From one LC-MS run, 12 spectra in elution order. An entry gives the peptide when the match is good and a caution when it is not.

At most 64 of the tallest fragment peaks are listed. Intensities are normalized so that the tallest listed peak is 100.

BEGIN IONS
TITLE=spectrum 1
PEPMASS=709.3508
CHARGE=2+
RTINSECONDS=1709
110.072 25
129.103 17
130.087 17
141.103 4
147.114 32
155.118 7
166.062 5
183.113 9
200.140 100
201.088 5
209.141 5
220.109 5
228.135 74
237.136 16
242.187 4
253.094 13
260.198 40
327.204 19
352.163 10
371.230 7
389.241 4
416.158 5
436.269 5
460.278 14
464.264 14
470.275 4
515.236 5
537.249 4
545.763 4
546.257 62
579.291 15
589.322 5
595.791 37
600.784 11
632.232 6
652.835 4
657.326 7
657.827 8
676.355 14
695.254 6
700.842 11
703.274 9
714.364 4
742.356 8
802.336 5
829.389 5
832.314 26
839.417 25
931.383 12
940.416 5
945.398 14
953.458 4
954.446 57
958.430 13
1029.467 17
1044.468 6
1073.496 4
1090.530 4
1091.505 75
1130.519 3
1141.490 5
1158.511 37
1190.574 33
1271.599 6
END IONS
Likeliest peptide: NIVHN[Deamidated]YSEAEIK (near certain)
Order taken from the database: N1-I2
Peaks accounted for: H immonium = 110.072 | y1-H2O = 129.103 | y1-NH3 = 130.087 | y1 = 147.114 | a2 = 200.140 | EA internal = 201.088 | VH-CO internal = 209.141 | b2 = 228.135 | VH internal = 237.136 | y2-H2O = 242.187 | HN[Deamidated] internal = 253.094 | y2 = 260.198 | b3 = 327.204 | VHN[Deamidated] internal = 352.163 | y3-H2O = 371.230 | y3 = 389.241 | HN[Deamidated]Y internal = 416.158 | a4 = 436.269 | y4 = 460.278 | b4 = 464.264 | b9++ = 515.236 | y9-H2O++ = 537.249 | y9++ = 546.257 | b5 = 579.291 | y5 = 589.322 | y10++ = 595.791 | y6 = 676.355 | parent-NH3++ = 700.842 | a6 = 714.364 | b6 = 742.356 | b7 = 829.389 | y7 = 839.417 | b8-H2O = 940.416 | y8 = 954.446 | b8 = 958.430 | b9 = 1029.467 | y9-H2O = 1073.496 | y9 = 1091.505 | a10 = 1130.519 | b10-NH3 = 1141.490 | b10 = 1158.511 | y10 = 1190.574 | b11 = 1271.599

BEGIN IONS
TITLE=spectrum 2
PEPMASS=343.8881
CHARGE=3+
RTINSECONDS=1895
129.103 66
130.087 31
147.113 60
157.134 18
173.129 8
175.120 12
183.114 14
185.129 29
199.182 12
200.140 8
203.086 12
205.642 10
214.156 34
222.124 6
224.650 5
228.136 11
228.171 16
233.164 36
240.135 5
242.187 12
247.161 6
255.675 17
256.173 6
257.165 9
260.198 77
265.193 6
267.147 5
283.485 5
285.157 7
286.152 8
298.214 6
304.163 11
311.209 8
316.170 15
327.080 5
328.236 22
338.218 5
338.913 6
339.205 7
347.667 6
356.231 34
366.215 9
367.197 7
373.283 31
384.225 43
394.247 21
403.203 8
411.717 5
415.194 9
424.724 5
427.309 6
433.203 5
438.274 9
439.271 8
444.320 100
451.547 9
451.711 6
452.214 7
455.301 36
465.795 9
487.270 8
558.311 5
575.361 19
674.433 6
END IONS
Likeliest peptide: VKQVMALLK (near certain)
Order taken from the database: none
Peaks accounted for: y1-H2O = 129.103 | y1-NH3 = 130.087 | y1 = 147.113 | AL-CO internal = 157.134 | AL internal = 185.129 | QV-CO internal = 200.140 | MA internal = 203.086 | QV internal = 228.136 | b2 = 228.171 | y2-H2O = 242.187 | y2 = 260.198 | ALL internal = 298.214 | MAL internal = 316.170 | a3 = 328.236 | b3-NH3 = 339.205 | b3 = 356.231 | y3 = 373.283 | b4-NH3 = 438.274 | y4 = 444.320 | b4 = 455.301 | y8++ = 465.795 | KQVM internal = 487.270 | y5 = 575.361 | y6 = 674.433

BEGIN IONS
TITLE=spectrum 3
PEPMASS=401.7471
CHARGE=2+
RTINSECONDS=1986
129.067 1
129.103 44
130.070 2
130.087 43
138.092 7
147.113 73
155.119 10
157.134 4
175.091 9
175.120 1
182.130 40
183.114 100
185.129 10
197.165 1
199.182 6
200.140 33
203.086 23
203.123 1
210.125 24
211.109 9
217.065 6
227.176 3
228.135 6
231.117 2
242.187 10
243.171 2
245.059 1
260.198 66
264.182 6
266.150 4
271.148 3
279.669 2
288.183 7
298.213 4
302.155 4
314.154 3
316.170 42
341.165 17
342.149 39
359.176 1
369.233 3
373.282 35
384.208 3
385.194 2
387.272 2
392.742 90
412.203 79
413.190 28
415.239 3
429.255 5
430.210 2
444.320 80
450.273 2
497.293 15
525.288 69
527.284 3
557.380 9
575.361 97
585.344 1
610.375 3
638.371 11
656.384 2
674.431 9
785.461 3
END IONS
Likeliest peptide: QVMALLK (near certain)
Order taken from the database: none
Peaks accounted for: y1-H2O = 129.103 | y1-NH3 = 130.087 | y1 = 147.113 | AL-CO internal = 157.134 | MA-CO internal = 175.091 | AL internal = 185.129 | LL-CO internal = 199.182 | a2 = 200.140 | MA internal = 203.086 | VM-CO internal = 203.123 | b2-H2O = 210.125 | b2-NH3 = 211.109 | LL internal = 227.176 | b2 = 228.135 | VM internal = 231.117 | y2-H2O = 242.187 | y2-NH3 = 243.171 | y2 = 260.198 | y5-NH3++ = 279.669 | y5++ = 288.183 | ALL internal = 298.213 | VMA internal = 302.155 | MAL internal = 316.170 | b3-H2O = 341.165 | b3-NH3 = 342.149 | b3 = 359.176 | y3 = 373.282 | parent-H2O++ = 392.742 | b4-H2O = 412.203 | b4-NH3 = 413.190 | VMAL internal = 415.239 | MALL internal = 429.255 | b4 = 430.210 | y4 = 444.320 | b5-H2O = 525.288 | y5 = 575.361 | b6-H2O = 638.371 | b6 = 656.384 | y6 = 674.431

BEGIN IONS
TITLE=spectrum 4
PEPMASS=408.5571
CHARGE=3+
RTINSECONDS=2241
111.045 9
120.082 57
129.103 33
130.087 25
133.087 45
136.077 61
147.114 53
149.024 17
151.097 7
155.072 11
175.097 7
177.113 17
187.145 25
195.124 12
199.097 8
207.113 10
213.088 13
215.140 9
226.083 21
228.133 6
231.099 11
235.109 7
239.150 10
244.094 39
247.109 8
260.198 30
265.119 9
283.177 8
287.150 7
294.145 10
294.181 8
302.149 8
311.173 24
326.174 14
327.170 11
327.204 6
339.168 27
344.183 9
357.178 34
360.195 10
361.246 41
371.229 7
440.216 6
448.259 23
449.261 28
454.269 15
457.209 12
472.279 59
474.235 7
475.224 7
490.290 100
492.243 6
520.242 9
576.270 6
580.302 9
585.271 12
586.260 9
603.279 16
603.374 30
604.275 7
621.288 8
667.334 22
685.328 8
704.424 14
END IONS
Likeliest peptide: ENLYTIQ[Deamidated]TLK (near certain)
Order taken from the database: E1-N2
Peaks accounted for: y1-H2O = 129.103 | y1-NH3 = 130.087 | Y immonium = 136.077 | y1 = 147.114 | TI-CO internal = 187.145 | Q[Deamidated]T-H2O internal = 213.088 | TI internal = 215.140 | b2-H2O = 226.083 | Q[Deamidated]T internal = 231.099 | b2 = 244.094 | YT-H2O internal = 247.109 | y2 = 260.198 | YT internal = 265.119 | TIQ[Deamidated]-H2O internal = 326.174 | b3-H2O = 339.168 | TIQ[Deamidated] internal = 344.183 | b3 = 357.178 | y3 = 361.246 | y4-H2O = 472.279 | y4 = 490.290 | b4 = 520.242 | b5-H2O = 603.279 | y5 = 603.374 | b5 = 621.288 | y6 = 704.424

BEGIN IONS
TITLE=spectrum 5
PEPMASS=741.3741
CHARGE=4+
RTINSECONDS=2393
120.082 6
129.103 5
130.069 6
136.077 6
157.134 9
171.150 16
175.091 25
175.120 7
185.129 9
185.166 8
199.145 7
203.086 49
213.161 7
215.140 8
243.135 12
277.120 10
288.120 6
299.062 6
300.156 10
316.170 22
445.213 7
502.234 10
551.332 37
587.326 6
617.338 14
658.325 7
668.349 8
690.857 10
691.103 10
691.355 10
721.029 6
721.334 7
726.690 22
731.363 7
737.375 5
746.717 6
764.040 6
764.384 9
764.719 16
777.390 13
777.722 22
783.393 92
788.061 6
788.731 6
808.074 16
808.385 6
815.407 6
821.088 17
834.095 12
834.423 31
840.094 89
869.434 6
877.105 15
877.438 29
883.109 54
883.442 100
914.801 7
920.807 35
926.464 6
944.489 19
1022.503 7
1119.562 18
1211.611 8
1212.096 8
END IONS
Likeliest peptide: MALEGIGIGSGQLGFSRRYGEDYSRSR (very likely)
Order taken from the database: G9-D22, Y23-S26
Peaks accounted for: F immonium = 120.082 | Y immonium = 136.077 | AL-CO internal = 157.134 | a2 = 175.091 | y1 = 175.120 | AL internal = 185.129 | b2 = 203.086 | LE-CO internal = 215.140 | LE internal = 243.135 | LEG internal = 300.156 | b3 = 316.170 | b4 = 445.213 | b5 = 502.234 | y5 = 668.349 | y25++++ = 690.857 | y25++++ 13C = 691.103 | y25++++ 13C2 = 691.355 | y19+++ = 726.690 | y20+++ = 764.384 | y20+++ 13C = 764.719 | y21+++ = 783.393 | y22+++ = 821.088 | y23+++ = 840.094 | y24+++ = 883.109 | y24+++ 13C = 883.442 | y25+++ = 920.807 | y26+++ = 944.489

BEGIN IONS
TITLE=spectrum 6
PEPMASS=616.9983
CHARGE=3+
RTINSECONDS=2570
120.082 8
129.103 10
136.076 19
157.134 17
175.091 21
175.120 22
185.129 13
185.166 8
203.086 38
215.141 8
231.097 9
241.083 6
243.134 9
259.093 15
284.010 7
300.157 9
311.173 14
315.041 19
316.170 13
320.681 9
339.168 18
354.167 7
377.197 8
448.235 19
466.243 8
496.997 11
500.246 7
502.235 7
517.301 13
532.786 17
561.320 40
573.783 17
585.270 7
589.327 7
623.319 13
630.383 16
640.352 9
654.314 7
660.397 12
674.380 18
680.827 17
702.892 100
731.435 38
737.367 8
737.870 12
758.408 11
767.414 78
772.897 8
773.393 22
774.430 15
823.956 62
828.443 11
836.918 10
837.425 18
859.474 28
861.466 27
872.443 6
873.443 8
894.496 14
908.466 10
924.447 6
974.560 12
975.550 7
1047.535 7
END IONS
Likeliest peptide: MALEGIGIGSGQLGFSRR (very likely)
Order taken from the database: I6-G7, G9-R17
Peaks accounted for: F immonium = 120.082 | AL-CO internal = 157.134 | a2 = 175.091 | y1 = 175.120 | AL internal = 185.129 | b2 = 203.086 | LE-CO internal = 215.141 | LE internal = 243.134 | LEG internal = 300.157 | b3 = 316.170 | GFSR internal = 448.235 | b5 = 502.235 | y10++ = 532.786 | y11++ = 589.327 | y13++ = 674.380 | y14++ = 702.892 | y15-H2O++ = 758.408 | y15++ = 767.414 | y16++ = 823.956 | y17++ = 859.474 | y10-NH3 = 1047.535

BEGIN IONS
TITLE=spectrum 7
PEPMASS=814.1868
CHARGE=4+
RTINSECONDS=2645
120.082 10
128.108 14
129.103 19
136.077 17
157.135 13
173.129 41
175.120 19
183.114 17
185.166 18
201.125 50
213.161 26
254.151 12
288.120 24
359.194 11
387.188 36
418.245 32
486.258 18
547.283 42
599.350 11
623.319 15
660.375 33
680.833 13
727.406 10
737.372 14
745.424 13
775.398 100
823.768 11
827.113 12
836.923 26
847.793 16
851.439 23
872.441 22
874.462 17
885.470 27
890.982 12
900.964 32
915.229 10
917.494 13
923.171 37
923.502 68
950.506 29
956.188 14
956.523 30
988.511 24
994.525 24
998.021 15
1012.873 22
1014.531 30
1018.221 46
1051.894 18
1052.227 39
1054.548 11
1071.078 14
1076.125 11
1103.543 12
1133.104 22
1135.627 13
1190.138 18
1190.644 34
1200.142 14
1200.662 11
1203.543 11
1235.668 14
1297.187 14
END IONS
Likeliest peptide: VTADVINAAEKLQVVGRAGTGVDNVDLEAATR as its M+1 isotope (very likely)
Order taken from the database: N7-A8, A9-K11, G16-G19, T20-V22, A29-T31
Peaks accounted for: a2 = 173.129 | y1 = 175.120 | b2-H2O = 183.114 | VI-CO internal = 185.166 | b2 = 201.125 | VI internal = 213.161 | b3-H2O = 254.151 | TAD internal = 288.120 | a4 = 359.194 | b4 = 387.188 | y4 = 418.245 | b5 = 486.258 | y5 = 547.283 | b6 = 599.350 | y6 = 660.375 | y13++ = 680.833 | y7 = 775.398 | y24+++ = 823.768 | y17++ = 851.439 | y8 = 874.462 | y26+++ = 885.470 | y18++ = 900.964 | y27+++ = 923.171 | y27+++ 13C = 923.502 | y19++ = 950.506 | y28+++ = 956.188 | y28+++ 13C = 956.523 | y9 = 988.511 | y29+++ = 994.525 | y20++ = 1014.531 | y30+++ = 1018.221 | y31+++ = 1051.894 | y31+++ 13C = 1052.227 | y21++ = 1071.078 | y10 = 1103.543 | b23++ = 1133.104 | b24++ = 1190.138 | y23-H2O++ = 1190.644 | b26++ = 1297.187

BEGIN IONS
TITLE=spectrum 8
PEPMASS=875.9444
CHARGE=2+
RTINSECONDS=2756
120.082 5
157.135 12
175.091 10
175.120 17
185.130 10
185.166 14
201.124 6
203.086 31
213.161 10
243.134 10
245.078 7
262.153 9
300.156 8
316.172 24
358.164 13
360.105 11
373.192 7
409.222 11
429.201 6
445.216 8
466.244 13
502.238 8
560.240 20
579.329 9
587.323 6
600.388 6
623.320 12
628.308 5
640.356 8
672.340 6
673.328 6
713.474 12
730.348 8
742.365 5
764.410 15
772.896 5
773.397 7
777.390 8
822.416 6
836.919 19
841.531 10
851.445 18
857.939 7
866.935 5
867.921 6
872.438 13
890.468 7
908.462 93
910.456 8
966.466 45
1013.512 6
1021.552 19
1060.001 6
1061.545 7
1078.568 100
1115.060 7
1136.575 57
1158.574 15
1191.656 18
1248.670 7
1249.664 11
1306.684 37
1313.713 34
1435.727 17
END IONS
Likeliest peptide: [Acetyl]-M[Oxidation]ALEGIGIGSGQLGFSR (near certain)
Order taken from the database: M1-E4, G11-Q12
Peaks accounted for: F immonium = 120.082 | AL-CO internal = 157.135 | y1 = 175.120 | AL internal = 185.130 | LE internal = 243.134 | y2 = 262.153 | LEG internal = 300.156 | y3 = 409.222 | y4 = 466.244 | b5 = 560.240 | y5 = 579.329 | y12-H2O++ = 587.323 | b6 = 673.328 | b7 = 730.348 | y7 = 764.410 | y8 = 851.445 | y9 = 908.462 | y10 = 1021.552 | y11-NH3 = 1061.545 | y11 = 1078.568 | y12 = 1191.656 | y13 = 1248.670

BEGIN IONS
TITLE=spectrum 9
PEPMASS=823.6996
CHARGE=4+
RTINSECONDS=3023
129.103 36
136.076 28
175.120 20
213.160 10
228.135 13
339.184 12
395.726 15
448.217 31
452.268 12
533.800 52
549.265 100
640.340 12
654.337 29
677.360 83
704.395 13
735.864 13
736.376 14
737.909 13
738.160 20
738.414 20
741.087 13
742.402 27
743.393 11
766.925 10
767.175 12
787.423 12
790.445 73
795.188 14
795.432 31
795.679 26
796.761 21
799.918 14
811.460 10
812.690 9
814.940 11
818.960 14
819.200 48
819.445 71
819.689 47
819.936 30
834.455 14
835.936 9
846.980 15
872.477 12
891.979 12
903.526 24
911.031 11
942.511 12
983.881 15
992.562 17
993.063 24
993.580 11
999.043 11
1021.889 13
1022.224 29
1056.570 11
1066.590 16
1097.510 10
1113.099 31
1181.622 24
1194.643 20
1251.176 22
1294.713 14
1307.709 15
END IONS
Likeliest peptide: LNDSGKNWRHVYKALTLLDYLLKTGSER as its M+1 isotope (very likely)
Order taken from the database: L1-N2, S4-V11, G25-E27
Peaks accounted for: Y immonium = 136.076 | y1 = 175.120 | b2 = 228.135 | y6++ = 339.184 | y7++ = 395.726 | y4 = 448.217 | y8++ = 452.268 | y9++ = 533.800 | y5 = 549.265 | b11++ = 654.337 | y6 = 677.360 | y12++ = 704.395 | b12++ = 735.864 | y25++++ = 737.909 | y25++++ 13C = 738.160 | y25++++ 13C2 = 738.414 | b19+++ = 742.402 | y7 = 790.445 | b20+++ = 796.761 | b13++ = 799.918 | y14++ = 811.460 | parent-NH3++++ = 819.200 | parent-NH3++++ 13C = 819.445 | parent-NH3++++ 13C2 = 819.689 | parent-NH3++++ 13C3 = 819.936 | b21+++ = 834.455 | y15++ = 846.980 | b15++ = 891.979 | y8 = 903.526 | y16++ = 911.031 | b16++ = 942.511 | y17++ = 992.562 | y17++ 13C = 993.063 | b17++ = 999.043 | y26+++ = 1021.889 | y26+++ 13C = 1022.224 | y9 = 1066.590 | b19++ = 1113.099 | y10 = 1181.622 | b20++ = 1194.643 | b21++ = 1251.176 | y11 = 1294.713 | b22++ = 1307.709

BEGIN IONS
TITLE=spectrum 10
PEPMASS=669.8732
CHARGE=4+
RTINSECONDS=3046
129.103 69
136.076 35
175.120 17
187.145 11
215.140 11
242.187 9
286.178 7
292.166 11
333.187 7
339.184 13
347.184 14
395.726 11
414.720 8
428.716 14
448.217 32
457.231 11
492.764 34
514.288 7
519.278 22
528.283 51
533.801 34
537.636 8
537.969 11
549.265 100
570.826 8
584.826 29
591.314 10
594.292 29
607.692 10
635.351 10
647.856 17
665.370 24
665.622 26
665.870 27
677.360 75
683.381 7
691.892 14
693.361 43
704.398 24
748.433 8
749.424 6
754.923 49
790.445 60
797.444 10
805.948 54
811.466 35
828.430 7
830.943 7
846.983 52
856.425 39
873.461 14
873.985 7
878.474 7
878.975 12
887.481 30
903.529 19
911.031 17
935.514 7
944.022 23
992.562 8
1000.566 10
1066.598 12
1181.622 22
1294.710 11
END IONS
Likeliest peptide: NWRHVYKALTLLDYLIKTGSER (toss-up); or NWRHVYKALTLLDYLLKTGSER (toss-up)
Leucine and isoleucine cannot be told apart here.
Peaks accounted for (top candidate): Y immonium = 136.076 | y1 = 175.120 | LT-CO internal = 187.145 | LT internal = 215.140 | IK internal = 242.187 | ALT internal = 286.178 | YK internal = 292.166 | y6++ = 339.184 | b5++ = 347.184 | y7++ = 395.726 | b6++ = 428.716 | y4 = 448.217 | b3 = 457.231 | b7++ = 492.764 | b8-H2O++ = 519.278 | b8++ = 528.283 | y9++ = 533.801 | b13+++ = 537.636 | b13+++ 13C = 537.969 | y5 = 549.265 | b9++ = 584.826 | y10++ = 591.314 | b4 = 594.292 | y16+++ = 607.692 | b10++ = 635.351 | y11++ = 647.856 | parent-H2O++++ = 665.370 | parent-NH3++++ = 665.622 | parent-NH3++++ 13C = 665.870 | y6 = 677.360 | b11-NH3++ = 683.381 | b11++ = 691.892 | b5 = 693.361 | y12++ = 704.398 | b12++ = 748.433 | y13++ = 754.923 | y7 = 790.445 | b13++ = 805.948 | y14++ = 811.466 | a6 = 828.430 | y15++ = 846.983 | b6 = 856.425 | b14-H2O++ = 878.474 | b14-H2O++ 13C = 878.975 | b14++ = 887.481 | y8 = 903.529 | y16++ = 911.031 | b15-NH3++ = 935.514 | b15++ = 944.022 | y17++ = 992.562 | b16++ = 1000.566 | y9 = 1066.598 | y10 = 1181.622 | y11 = 1294.710

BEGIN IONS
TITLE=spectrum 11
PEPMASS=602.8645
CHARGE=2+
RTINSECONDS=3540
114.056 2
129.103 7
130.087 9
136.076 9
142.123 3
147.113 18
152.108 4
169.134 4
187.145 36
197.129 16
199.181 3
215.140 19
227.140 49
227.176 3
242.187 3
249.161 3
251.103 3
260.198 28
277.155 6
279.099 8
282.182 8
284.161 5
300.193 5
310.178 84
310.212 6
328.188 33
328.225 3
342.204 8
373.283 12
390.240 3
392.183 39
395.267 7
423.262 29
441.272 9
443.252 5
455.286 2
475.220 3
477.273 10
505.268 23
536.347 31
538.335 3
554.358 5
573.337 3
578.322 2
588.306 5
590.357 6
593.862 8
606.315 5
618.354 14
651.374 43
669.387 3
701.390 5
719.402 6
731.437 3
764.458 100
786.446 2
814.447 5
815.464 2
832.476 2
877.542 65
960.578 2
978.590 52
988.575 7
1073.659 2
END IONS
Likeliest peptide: [Acetyl]-ALTLLDYLIK (toss-up); or [Acetyl]-ALTLLDYLLK (toss-up)
Leucine and isoleucine cannot be told apart here.
Peaks accounted for (top candidate): b1 = 114.056 | y1-H2O = 129.103 | y1-NH3 = 130.087 | Y immonium = 136.076 | y1 = 147.113 | LT-CO internal = 187.145 | LT-H2O internal = 197.129 | LL-CO internal = 199.181 | LT internal = 215.140 | b2 = 227.140 | LL internal = 227.176 | y2-H2O = 242.187 | YL-CO internal = 249.161 | DY-CO internal = 251.103 | y2 = 260.198 | YL internal = 277.155 | DY internal = 279.099 | a3 = 300.193 | b3-H2O = 310.178 | LTL-H2O internal = 310.212 | b3 = 328.188 | LTL internal = 328.225 | LLD internal = 342.204 | y3 = 373.283 | YLI internal = 390.240 | LDY internal = 392.183 | b4-H2O = 423.262 | b4 = 441.272 | TLLD internal = 443.252 | LLDY internal = 505.268 | y4 = 536.347 | b5 = 554.358 | parent-H2O++ = 593.862 | y5 = 651.374 | b6 = 669.387 | y6 = 764.458 | y7 = 877.542 | y8-H2O = 960.578 | y8 = 978.590 | y9-H2O = 1073.659

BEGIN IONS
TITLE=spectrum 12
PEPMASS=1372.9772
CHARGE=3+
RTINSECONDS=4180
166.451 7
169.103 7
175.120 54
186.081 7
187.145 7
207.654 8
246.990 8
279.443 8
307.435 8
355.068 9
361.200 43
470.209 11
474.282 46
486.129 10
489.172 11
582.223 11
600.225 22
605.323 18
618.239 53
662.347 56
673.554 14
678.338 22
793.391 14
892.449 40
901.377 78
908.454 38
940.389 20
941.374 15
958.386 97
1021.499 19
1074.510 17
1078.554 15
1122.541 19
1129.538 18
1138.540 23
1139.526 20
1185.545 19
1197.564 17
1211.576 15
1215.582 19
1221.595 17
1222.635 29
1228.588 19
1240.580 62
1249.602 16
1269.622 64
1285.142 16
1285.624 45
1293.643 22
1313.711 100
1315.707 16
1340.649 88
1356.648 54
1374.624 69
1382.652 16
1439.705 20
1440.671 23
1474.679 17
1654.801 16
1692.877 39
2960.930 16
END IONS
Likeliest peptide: EATSNDPWGPPSSLM[Oxidation]SEIADLTFNTVAFTEVMGMLWR (very likely)
Order taken from the database: E1-D6, P7-W8, P10-F23, N24-T25
Peaks accounted for: y1 = 175.120 | y2 = 361.200 | y3 = 474.282 | b6-H2O = 600.225 | y4 = 605.323 | b6 = 618.239 | y5 = 662.347 | y6 = 793.391 | y7 = 892.449 | b8 = 901.377 | b9-H2O = 940.389 | b9-NH3 = 941.374 | b9 = 958.386 | y8 = 1021.499 | y9 = 1122.541 | y10 = 1269.622 | y11 = 1340.649 | y12 = 1439.705 | y26-NH3++ = 1474.679 | y14 = 1654.801

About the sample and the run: Sample from Homo sapiens. The digest was prepared with trypsin. For these spectra the fragmentation method was HCD.